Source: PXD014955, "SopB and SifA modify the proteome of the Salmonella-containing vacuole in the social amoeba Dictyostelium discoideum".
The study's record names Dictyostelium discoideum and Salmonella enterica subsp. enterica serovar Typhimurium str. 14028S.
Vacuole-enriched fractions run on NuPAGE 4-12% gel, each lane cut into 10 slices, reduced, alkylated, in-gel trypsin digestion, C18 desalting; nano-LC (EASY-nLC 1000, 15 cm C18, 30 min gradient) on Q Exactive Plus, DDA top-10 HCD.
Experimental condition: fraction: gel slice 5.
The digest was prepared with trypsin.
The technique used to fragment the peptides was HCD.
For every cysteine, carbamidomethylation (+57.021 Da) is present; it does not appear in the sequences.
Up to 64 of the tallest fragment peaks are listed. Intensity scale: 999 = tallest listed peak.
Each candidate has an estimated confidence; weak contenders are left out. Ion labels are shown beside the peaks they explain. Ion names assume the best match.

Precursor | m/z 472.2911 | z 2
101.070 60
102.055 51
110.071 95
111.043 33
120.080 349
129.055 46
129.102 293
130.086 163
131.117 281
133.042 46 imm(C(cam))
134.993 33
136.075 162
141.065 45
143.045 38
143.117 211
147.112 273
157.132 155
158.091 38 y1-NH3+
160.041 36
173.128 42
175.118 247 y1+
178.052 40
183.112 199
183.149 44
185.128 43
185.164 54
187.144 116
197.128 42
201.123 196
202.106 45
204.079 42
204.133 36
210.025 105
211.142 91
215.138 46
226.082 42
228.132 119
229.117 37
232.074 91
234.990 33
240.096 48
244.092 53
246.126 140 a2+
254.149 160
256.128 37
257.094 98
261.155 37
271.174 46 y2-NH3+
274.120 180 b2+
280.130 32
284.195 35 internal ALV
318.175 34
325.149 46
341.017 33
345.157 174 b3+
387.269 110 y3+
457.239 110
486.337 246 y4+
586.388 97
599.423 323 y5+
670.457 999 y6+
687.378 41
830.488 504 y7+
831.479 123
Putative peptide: ICALVVLR
Estimated confidence: 0.99
Mods: only the fixed ones; Mass error: -0.9 ppm; Matched intensity: 39%; Backbone bonds with an ion: 6 of 7; Organism: Dictyostelium discoideum; Neutral mass: 942.568 Da